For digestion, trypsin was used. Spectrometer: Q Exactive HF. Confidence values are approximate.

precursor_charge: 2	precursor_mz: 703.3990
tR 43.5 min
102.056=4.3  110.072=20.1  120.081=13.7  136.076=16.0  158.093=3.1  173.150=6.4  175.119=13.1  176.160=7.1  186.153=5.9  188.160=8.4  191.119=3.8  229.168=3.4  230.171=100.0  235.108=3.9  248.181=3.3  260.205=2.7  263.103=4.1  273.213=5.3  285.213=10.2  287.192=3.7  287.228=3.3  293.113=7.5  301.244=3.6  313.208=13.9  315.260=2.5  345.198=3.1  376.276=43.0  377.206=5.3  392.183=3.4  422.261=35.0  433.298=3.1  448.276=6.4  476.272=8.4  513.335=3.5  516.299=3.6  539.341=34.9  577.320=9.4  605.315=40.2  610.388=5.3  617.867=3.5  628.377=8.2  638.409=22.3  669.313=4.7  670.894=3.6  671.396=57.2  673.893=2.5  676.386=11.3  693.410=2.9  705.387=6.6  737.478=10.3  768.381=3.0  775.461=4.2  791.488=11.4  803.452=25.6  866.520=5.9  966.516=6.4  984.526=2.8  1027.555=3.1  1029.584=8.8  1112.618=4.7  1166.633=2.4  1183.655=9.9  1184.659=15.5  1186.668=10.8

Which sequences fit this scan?
[TMT6plex]-M[Oxidation]YEVVYK[TMT6plex] (0.99)

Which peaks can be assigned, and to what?
102.056 is imm(E), 136.076 is imm(Y), 230.171 is whole tag, 376.276 is y1, 377.206 is b1, 392.183 is internal YEV, 476.272 is b2-CH4SO, 539.341 is y2, 605.315 is b3-CH4SO, 638.409 is y3, 669.313 is b3, 671.396 is precursor-CH4SO²⁺, 737.478 is y4, 768.381 is b4, 803.452 is b5-CH4SO, 866.520 is y5, 966.516 is b6-CH4SO, 1029.584 is y6

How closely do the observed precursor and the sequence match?
m/z (calc) = 703.3937; error = +7.5 ppm.

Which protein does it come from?
Prenylcysteine oxidase 1 (Pcyox1, Q9CQF9), residues 292 to 298.

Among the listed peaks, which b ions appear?
b1, b3 and b4.

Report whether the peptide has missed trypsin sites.
No site was missed.